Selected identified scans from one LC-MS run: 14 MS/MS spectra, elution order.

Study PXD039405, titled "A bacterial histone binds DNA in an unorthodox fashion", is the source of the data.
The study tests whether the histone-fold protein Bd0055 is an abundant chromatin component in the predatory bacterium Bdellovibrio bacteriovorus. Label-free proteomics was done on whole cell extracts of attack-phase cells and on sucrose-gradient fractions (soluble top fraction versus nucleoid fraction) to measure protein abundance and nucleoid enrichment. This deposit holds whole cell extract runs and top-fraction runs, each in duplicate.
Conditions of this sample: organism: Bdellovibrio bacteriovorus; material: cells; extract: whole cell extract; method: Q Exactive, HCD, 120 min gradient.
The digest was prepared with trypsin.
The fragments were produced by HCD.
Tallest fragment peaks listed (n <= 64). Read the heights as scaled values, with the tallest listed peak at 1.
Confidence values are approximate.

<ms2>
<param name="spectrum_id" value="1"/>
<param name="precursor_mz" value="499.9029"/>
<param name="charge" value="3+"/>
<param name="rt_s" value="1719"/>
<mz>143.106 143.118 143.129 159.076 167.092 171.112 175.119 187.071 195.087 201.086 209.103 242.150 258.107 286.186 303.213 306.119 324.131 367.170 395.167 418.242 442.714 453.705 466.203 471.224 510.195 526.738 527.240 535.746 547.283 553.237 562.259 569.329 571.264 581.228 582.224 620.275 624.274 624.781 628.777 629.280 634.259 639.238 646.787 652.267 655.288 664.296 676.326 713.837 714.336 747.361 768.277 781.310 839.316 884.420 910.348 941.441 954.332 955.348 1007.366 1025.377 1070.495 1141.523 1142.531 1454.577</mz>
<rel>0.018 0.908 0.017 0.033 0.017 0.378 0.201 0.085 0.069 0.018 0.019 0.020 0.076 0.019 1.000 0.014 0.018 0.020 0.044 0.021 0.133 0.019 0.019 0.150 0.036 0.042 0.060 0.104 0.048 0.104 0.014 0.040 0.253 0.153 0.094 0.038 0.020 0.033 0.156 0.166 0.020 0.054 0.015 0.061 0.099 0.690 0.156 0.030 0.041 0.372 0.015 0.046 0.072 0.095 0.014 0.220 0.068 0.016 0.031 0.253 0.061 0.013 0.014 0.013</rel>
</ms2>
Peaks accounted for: 175.119: y1 +R | 303.213: y2 +K | 418.242: y3 +D | 547.283: y4 +E | 676.326: y5 +E | 747.361: y6 +A | 884.420: y7 +H | 442.714: y7^2 | 941.441: y8 +G | 471.224: y8^2 | 535.746: y9^2 +E | 1141.523: y10 +A | 571.264: y10^2 | 628.777: y11^2 +D | 664.296: y12^2 +A | 713.837: y13^2 +V | 171.112: b2 +AV | 242.150: b3 +A | 286.186: y2-NH3 | 526.738: y9-H2O^2 | 562.259: y10-H2O^2 | 655.288: y12-H2O^2 | 367.170: b8-H2O^2 | 143.118: a2 | 159.076: int AD-CO | 167.092: int GH-CO | 187.071: int AD | 195.087: int GH | 201.086: int AE | 209.103: int HA | 258.107: int ADA | 306.119: int EGH-H2O | 324.131: int EGH | 395.167: int AEGH | 629.280: y11^2 iso1 | 714.336: y13^2 iso1 | 1142.531: y10 iso1
Interpretation: AVADAEGHAEEDKR - confident, 99%
PTMs: none | Error: +0.9 ppm | Backbone bonds with an ion: 13 of 13 | Residues the ladder does not order: none

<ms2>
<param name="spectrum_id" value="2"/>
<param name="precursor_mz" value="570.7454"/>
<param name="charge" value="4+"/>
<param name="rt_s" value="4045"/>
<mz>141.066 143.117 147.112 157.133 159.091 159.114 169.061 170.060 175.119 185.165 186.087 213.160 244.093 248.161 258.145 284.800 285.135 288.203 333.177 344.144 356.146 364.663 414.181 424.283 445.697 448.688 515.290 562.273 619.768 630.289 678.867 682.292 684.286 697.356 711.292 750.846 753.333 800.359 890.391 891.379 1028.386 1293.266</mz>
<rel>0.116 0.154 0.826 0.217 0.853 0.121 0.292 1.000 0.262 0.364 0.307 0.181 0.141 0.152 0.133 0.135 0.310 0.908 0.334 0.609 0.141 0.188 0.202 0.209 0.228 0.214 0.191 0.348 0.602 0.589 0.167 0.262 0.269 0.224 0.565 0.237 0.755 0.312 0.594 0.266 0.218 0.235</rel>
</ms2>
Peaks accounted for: 147.112: y1 +K | 333.177: y3 +GE | 682.292: y6 +SMM | 753.333: y7 +A | 890.391: y8 +H | 445.697: y8^2 | 619.768: y11^2 +GYQ | 684.286: y12^2 +E | 364.663: b5^2 | 258.145: y2-H2O | 711.292: b5-NH3 | 356.146: b5-NH3^2 | 448.688: b7-NH3^2 | 186.087: int AN | 244.093: int NE | 285.135: int FH | 414.181: int FHE | 159.091: imm(W)
Interpretation: WFHEQANEGYQHASMMGEK - probable, 90%
PTMs: none | Error: +0.0 ppm | Backbone bonds with an ion: 8 of 18 | Residues the ladder does not order: W1-Q5, A6-N7, G9-Q11, S14-M16, G17-E18

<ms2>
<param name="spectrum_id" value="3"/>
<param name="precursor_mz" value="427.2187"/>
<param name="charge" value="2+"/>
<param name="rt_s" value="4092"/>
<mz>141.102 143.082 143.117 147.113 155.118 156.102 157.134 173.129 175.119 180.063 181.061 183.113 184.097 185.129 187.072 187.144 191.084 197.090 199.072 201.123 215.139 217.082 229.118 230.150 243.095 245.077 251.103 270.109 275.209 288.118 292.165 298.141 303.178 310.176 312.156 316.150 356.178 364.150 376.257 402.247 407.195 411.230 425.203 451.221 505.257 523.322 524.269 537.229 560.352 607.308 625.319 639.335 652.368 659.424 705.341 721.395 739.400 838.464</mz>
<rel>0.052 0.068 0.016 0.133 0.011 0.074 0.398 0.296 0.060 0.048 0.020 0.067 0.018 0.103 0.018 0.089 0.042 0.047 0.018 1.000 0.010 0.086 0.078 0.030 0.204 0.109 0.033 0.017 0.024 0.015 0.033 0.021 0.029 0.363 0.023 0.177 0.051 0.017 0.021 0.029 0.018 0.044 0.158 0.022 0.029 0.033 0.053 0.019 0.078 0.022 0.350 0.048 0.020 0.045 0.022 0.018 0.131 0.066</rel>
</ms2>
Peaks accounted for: 147.113: y1 +K | 310.176: y2 +Y | 425.203: y3 +D | 524.269: y4 +V | 625.319: y5 +T | 229.118: b2 +DI | 292.165: y2-H2O | 407.195: y3-H2O | 607.308: y5-H2O | 312.156: b3-H2O | 201.123: a2 | 187.144: int IT-CO | 215.139: int IT | 298.141: int TVD-H2O | 316.150: int TVD
Interpretation: DITVDYK - confident, 99%
PTMs: none | Error: -0.1 ppm | Backbone bonds with an ion: 5 of 6 | Residues the ladder does not order: D1-I2

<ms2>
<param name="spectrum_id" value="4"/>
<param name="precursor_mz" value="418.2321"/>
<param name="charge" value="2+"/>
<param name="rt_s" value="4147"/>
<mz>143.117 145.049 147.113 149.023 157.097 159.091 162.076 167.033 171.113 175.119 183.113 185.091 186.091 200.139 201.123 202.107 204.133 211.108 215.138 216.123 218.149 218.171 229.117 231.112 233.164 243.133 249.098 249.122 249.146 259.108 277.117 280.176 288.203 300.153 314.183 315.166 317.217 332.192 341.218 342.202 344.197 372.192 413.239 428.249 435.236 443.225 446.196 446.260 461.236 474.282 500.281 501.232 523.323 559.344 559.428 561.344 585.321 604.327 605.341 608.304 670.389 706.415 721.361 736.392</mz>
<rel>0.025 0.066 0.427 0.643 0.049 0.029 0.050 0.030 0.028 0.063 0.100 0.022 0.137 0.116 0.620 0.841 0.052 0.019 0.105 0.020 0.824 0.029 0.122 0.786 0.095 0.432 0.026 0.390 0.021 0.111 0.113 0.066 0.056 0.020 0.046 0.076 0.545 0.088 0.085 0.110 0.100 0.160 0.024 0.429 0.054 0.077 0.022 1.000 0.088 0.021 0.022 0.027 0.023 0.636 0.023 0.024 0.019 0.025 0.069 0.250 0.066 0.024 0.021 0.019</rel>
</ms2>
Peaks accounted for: 147.113: y1 +K | 218.149: y2 +A | 317.217: y3 +V | 446.260: y4 +E | 559.344: y5 +I | 280.176: y5^2 | 706.415: y6 +F | 277.117: b2 +EF | 200.139: y2-H2O | 201.123: y2-NH3 | 428.249: y4-H2O | 259.108: b2-H2O | 372.192: b3-H2O | 501.232: b4-H2O | 249.122: a2 | 143.117: int VA-CO | 171.113: int VA | 211.108: int EV-H2O | 215.138: int IE-CO | 229.117: int EV | 243.133: int IE | 300.153: int EVA | 342.202: int IEV | 413.239: int IEVA
Interpretation: EFIEVAK - confident, 99%
PTMs: none | Error: +1.1 ppm | Backbone bonds with an ion: 6 of 6 | Residues the ladder does not order: none

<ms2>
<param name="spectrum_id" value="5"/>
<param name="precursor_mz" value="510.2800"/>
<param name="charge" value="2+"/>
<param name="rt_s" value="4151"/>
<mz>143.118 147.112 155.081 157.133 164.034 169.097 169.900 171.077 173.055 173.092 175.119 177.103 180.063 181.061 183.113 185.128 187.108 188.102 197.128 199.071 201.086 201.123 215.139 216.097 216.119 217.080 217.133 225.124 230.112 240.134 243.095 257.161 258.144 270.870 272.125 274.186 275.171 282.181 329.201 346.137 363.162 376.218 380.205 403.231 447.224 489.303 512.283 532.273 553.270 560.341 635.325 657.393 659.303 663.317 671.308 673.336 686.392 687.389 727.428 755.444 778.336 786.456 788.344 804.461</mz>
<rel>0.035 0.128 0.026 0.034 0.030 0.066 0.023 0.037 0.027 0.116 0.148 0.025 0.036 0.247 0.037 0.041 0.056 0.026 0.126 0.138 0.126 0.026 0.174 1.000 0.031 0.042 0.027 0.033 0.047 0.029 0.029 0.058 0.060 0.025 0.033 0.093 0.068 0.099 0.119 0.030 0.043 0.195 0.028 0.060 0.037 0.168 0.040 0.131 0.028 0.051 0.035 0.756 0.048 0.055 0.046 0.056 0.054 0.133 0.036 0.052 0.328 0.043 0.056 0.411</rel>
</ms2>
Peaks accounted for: 147.112: y1 +K | 275.171: y2 +Q | 376.218: y3 +T | 489.303: y4 +L | 560.341: y5 +A | 657.393: y6 +P | 329.201: y6^2 | 804.461: y7 +F | 216.097: b2 +SQ | 363.162: b3 +F | 257.161: y2-H2O | 258.144: y2-NH3 | 786.456: y7-H2O | 199.071: b2-NH3 | 346.137: b3-NH3 | 188.102: a2 | 157.133: int AL-CO | 169.097: int PA | 185.128: int AL | 197.128: int LT-H2O | 215.139: int LT | 230.112: int TQ | 282.181: int PAL
Interpretation: SQFPALTQK - confident, 99%
PTMs: none | Error: +0.7 ppm | Backbone bonds with an ion: 7 of 8 | Residues the ladder does not order: S1-Q2

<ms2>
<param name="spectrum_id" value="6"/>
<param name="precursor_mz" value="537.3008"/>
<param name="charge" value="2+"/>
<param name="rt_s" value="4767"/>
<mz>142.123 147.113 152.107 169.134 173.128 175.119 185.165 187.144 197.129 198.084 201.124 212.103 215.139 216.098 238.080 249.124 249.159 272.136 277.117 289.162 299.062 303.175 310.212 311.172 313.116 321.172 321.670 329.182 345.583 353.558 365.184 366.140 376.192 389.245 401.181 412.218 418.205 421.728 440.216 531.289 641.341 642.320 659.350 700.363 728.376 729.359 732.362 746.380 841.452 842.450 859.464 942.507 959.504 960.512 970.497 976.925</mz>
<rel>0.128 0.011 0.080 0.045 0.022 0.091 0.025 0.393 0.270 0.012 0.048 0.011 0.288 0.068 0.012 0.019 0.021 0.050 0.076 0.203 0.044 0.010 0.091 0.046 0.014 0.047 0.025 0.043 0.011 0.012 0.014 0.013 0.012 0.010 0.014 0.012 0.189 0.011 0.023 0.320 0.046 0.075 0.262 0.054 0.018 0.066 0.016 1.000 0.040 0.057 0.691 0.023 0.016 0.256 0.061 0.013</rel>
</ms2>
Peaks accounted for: 175.119: y1 +R | 289.162: y2 +N | 418.205: y3 +E | 531.289: y4 +I | 659.350: y5 +Q | 746.380: y6 +S | 859.464: y7 +L | 960.512: y8 +T | 215.139: b2 +LT | 272.136: y2-NH3 | 401.181: y3-NH3 | 641.341: y5-H2O | 642.320: y5-NH3 | 321.172: y5-H2O^2 | 728.376: y6-H2O | 729.359: y6-NH3 | 365.184: y6-NH3^2 | 841.452: y7-H2O | 942.507: y8-H2O | 197.129: b2-H2O | 310.212: b3-H2O | 187.144: a2 | 173.128: int LS-CO | 201.124: int LS | 216.098: int SQ | 311.172: int LSQ-H2O | 329.182: int LSQ
Interpretation: LTLSQIENR - confident, 99%
PTMs: none | Error: -0.6 ppm | Backbone bonds with an ion: 8 of 8 | Residues the ladder does not order: none

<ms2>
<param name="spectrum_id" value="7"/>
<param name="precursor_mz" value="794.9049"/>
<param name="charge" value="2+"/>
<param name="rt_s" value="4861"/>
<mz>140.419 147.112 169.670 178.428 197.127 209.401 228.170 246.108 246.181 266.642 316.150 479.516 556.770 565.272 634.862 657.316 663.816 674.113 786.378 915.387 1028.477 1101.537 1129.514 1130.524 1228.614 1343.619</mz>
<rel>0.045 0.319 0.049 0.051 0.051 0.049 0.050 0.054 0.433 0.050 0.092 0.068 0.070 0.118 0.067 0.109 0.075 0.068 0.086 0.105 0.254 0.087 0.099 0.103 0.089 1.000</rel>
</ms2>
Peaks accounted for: 147.112: y1 +K | 246.181: y2 +V | 657.316: b5 | 915.387: b7 +EE | 1028.477: b8 +L | 1129.514: b9 +T | 565.272: b9^2 | 1228.614: b10 +V | 1343.619: b11 +D | 228.170: y2-H2O | 1101.537: a9 | 786.378: p-NH3^2 | 316.150: int TVD | 1130.524: b9 iso1
Interpretation: RGWQEEELTVDVK - confident, 99%
PTMs: none | Error: +3.7 ppm | Backbone bonds with an ion: 7 of 12 | Residues the ladder does not order: R1-E5

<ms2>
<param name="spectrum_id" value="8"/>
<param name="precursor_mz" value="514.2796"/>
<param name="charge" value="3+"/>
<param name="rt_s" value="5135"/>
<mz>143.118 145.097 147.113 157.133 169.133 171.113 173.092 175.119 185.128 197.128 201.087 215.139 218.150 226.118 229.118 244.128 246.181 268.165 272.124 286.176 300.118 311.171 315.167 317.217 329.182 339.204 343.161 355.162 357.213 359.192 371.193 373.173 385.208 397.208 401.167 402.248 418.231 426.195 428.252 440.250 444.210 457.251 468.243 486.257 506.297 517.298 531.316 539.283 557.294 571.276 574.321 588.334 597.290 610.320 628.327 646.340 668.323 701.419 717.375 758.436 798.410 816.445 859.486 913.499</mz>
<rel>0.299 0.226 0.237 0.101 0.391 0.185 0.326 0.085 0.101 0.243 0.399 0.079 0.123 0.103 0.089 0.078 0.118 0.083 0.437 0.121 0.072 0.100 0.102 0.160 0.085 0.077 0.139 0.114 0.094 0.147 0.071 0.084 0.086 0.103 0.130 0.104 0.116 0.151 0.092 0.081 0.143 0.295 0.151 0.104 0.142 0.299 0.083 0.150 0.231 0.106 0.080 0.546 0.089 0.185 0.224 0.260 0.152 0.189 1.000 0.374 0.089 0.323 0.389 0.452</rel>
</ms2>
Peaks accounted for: 147.113: y1 +K | 246.181: y2 +V | 317.217: y3 +A | 517.298: y5 +AE | 646.340: y6 +E | 717.375: y7 +A | 359.192: y7^2 | 816.445: y8 +V | 913.499: y9 +P | 457.251: y9^2 | 173.092: b2 +TA | 286.176: b3 +I | 357.213: b4 +A | 486.257: b5 +E | 557.294: b6 +A | 628.327: b7 +A | 428.252: y4-H2O | 268.165: b3-H2O | 339.204: b4-H2O | 468.243: b5-H2O | 539.283: b6-H2O | 610.320: b7-H2O | 145.097: a2 | 143.118: int VA-CO | 157.133: int AI-CO | 169.133: int PV-CO | 171.113: int VA | 185.128: int AI | 197.128: int PV | 201.087: int AE | 272.124: int AEA | 343.161: int AEAA | 371.193: int VAEA | 385.208: int AIAE | 397.208: int PVAE | 401.167: int AEAE | 597.290: int PVAEAE
Interpretation: TAIAEAAPVAEAEAVK - confident, 99%
PTMs: none | Error: +1.6 ppm | Backbone bonds with an ion: 13 of 15 | Residues the ladder does not order: T1-A2, A12-E13

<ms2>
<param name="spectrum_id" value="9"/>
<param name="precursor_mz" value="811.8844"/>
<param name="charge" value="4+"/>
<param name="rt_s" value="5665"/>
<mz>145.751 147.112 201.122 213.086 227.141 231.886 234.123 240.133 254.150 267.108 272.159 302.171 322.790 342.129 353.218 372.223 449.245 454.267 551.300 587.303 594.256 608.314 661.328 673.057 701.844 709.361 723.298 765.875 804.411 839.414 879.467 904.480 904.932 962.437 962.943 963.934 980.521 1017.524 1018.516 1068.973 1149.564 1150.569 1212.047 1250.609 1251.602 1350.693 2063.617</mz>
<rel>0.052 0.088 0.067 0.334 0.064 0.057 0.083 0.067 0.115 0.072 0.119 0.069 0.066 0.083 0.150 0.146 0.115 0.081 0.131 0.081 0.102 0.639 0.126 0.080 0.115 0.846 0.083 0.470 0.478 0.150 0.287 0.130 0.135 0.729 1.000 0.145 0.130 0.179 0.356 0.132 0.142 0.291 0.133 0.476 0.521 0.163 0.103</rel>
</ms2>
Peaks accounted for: 551.300: y4 | 608.314: y5 +G | 709.361: y6 +T | 879.467: y8 +GL | 980.521: y9 +T | 661.328: y12^2 +PDE | 594.256: b6 | 723.298: b7 +E | 701.844: b14^2 | 765.875: b15^2 +Q | 839.414: b16^2 +F | 904.932: b17^2 +M | 962.437: b18^2 +D | 1212.047: b23^2 | 213.086: int DP | 254.150: int TGL-H2O | 267.108: int HE | 272.159: int TGL | 342.129: int PDE | 962.943: b18^2 iso1
Interpretation: GAQEAHEAIRPAGNQFMDPDETGLTGTQFR - probable, 90%
PTMs: none | Error: +2.5 ppm | Backbone bonds with an ion: 13 of 29 | Residues the ladder does not order: G1-H6, A8-N14, P19-E21, T27-R30

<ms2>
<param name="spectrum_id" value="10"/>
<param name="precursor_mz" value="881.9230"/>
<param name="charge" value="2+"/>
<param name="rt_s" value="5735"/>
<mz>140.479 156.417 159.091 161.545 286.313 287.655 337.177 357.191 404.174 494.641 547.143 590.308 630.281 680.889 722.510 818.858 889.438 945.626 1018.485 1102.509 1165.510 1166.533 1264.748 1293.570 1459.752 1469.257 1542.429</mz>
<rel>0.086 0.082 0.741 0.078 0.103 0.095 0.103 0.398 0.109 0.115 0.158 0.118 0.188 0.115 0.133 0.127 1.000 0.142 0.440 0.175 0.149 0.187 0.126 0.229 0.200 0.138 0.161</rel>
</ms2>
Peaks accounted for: 889.438: y9 | 1018.485: y10 +E | 1165.510: y11 +M[+15.9949] | 1293.570: y12 +Q | 357.191: b3 +GLW | 159.091: imm(W)
Interpretation: GLWLQM[+15.9949]EPGATASTER - probable, 90%
PTMs: oxidation on M6 | Error: -2.3 ppm | Backbone bonds with an ion: 5 of 15 | Residues the ladder does not order: G1-W3, P8-R16

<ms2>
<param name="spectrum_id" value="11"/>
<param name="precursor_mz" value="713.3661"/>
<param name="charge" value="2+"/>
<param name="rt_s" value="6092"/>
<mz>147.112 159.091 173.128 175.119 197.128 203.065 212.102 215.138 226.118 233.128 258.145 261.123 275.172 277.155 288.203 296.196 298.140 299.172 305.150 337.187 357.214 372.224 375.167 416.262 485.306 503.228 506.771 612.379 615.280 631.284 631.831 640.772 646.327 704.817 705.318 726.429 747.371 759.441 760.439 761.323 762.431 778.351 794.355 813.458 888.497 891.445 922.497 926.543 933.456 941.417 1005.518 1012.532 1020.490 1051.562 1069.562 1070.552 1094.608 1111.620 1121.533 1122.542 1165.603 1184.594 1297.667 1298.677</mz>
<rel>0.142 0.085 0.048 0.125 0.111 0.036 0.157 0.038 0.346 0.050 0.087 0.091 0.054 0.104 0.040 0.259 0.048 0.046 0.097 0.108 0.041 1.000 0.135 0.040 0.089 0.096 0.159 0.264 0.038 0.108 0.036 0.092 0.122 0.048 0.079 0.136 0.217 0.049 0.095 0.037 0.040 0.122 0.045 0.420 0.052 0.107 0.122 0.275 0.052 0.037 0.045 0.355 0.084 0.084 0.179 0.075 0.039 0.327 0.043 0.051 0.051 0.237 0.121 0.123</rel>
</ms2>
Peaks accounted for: 147.112: y1 +K | 275.172: y2 +Q | 372.224: y3 +P | 485.306: y4 +I | 760.439: y6 +QF | 888.497: y7 +Q | 1051.562: y8 +Y | 1165.603: y9 +N | 631.831: y10^2 +P | 261.123: b2 +YP | 375.167: b3 +N | 794.355: b6 +YQQ | 941.417: b7 +F | 258.145: y2-NH3 | 233.128: a2 | 503.228: int PNYQ | 631.284: int PNYQQ | 778.351: int PNYQQF
Interpretation: YPNYQQFIPQK - probable, 90%
PTMs: none | Error: +6.2 ppm | Backbone bonds with an ion: 10 of 10 | Residues the ladder does not order: none

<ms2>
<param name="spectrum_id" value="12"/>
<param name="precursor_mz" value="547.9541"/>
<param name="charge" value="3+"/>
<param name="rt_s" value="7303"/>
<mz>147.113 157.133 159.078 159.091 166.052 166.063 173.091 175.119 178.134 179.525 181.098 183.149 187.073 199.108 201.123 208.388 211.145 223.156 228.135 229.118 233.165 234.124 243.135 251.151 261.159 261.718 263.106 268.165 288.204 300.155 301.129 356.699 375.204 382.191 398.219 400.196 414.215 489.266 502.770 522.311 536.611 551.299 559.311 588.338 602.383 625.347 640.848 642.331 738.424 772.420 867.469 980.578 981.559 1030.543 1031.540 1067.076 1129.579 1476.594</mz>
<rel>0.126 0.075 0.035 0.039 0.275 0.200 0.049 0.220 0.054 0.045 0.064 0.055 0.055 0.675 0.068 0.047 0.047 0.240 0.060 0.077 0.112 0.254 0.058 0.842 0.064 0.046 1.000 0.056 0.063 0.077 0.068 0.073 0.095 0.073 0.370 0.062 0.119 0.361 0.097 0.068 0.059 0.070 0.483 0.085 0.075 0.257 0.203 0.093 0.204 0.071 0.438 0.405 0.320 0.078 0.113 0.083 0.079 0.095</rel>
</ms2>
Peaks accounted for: 166.052: y1 +M[+15.9949] | 263.106: y2 +P | 251.151: b2 +IH | 398.219: b3 +F | 625.347: b5 +LN | 738.424: b6 +I | 867.469: b7 +E | 559.311: b9^2 +IH | 640.848: b10^2 +Y | 199.108: y2-CH4SO | 223.156: a2 | 228.135: int LN | 233.165: int FL-CO | 243.135: int IE | 261.159: int FL | 301.129: int HY | 375.204: int FLN | 400.196: int HYV | 414.215: int IHY
Interpretation: IHFLNIEIHYVPM[+15.9949] - confident, 99%
PTMs: oxidation on M13 | Error: +1.2 ppm | Backbone bonds with an ion: 9 of 12 | Residues the ladder does not order: I1-H2, L4-N5, I8-H9

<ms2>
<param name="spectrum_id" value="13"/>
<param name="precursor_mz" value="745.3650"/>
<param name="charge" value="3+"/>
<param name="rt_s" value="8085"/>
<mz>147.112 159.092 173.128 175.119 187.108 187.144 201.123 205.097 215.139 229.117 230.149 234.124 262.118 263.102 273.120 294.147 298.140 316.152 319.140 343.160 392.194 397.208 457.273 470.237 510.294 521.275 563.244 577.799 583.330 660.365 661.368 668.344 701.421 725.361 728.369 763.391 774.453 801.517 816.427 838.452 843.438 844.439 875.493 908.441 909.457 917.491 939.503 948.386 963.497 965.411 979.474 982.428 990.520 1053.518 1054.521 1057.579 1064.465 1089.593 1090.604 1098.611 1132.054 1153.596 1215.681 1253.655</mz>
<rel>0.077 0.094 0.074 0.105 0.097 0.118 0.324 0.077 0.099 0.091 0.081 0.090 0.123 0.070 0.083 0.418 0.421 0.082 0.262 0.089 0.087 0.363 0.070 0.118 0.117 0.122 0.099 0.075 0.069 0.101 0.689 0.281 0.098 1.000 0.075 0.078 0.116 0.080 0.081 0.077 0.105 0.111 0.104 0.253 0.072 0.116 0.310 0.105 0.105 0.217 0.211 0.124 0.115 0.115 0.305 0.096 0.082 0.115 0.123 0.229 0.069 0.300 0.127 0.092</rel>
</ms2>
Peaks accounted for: 147.112: y1 +K | 294.147: y2 +M[+15.9949] | 521.275: y4 +NI | 668.344: y5 +F | 725.361: y6 +G | 838.452: y7 +L | 939.503: y8 +T | 1054.521: y9 +D | 1153.596: y10 +V | 273.120: b3 +GTN | 982.428: b9 | 230.149: y2-CH4SO | 661.368: y6-CH4SO | 774.453: y7-CH4SO | 875.493: y8-CH4SO | 990.520: y9-CH4SO | 1089.593: y10-CH4SO | 965.411: b9-NH3 | 1064.465: b10-NH3 | 298.140: int VDT-H2O | 316.152: int VDT | 319.140: int NFG | 343.160: int DNL | 1090.604: y10-CH4SO iso1
Interpretation: GTNFGYDNLVVDTLGFNIM[+15.9949]K - confident, 99%
PTMs: oxidation on M19 | Error: +0.3 ppm | Backbone bonds with an ion: 11 of 19 | Residues the ladder does not order: G1-N3, F4-L9, N17-I18

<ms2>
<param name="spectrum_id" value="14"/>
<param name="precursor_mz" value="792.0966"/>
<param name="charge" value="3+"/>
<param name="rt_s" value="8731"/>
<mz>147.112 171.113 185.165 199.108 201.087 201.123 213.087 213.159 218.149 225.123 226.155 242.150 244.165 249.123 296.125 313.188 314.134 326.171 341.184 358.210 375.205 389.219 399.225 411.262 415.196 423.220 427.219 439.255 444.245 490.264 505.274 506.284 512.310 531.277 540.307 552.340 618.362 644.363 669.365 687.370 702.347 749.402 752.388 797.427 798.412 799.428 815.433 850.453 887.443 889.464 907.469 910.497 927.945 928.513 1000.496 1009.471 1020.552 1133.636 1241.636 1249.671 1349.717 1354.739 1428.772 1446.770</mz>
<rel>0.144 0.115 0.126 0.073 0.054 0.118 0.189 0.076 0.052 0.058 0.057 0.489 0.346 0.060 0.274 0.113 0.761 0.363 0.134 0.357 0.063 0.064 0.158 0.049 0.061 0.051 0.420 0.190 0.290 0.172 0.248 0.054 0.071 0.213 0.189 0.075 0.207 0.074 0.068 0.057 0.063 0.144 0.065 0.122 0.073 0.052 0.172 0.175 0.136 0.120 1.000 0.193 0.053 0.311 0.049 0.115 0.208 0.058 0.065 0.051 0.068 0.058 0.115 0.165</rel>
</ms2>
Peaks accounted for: 147.112: y1 +K | 244.165: y2 +P | 358.210: y3 +N | 505.274: y4 +F | 618.362: y5 +I | 749.402: y6 +M | 375.205: y6^2 | 850.453: y7 +T | 907.469: y8 +G | 1020.552: y9 +I | 1133.636: y10 +L | 1349.717: y12 +TD | 1446.770: y13 +P | 242.150: b2 +IQ | 389.219: b3 +F | 490.264: b4 +T | 702.347: b6 +PD | 815.433: b7 +L | 928.513: b8 +L | 1241.636: b11 +PTD | 1354.739: b12 +L | 226.155: y2-H2O | 341.184: y3-NH3 | 889.464: y8-H2O | 1428.772: y13-H2O | 225.123: b2-NH3 | 797.427: b7-H2O | 798.412: b7-NH3 | 910.497: b8-H2O | 171.113: int IG | 199.108: int TP | 213.087: int PD | 249.123: int FT | 296.125: int TPD-H2O | 314.134: int TPD | 326.171: int PDL | 399.225: int DLIG | 427.219: int TPDL | 439.255: int PDLL | 540.307: int PTDLI
Interpretation: IQFTPDLLPTDLIGTMIFNPK - confident, 99%
PTMs: none | Error: +1.1 ppm | Backbone bonds with an ion: 17 of 20 | Residues the ladder does not order: I1-Q2, P5-D6, T10-D11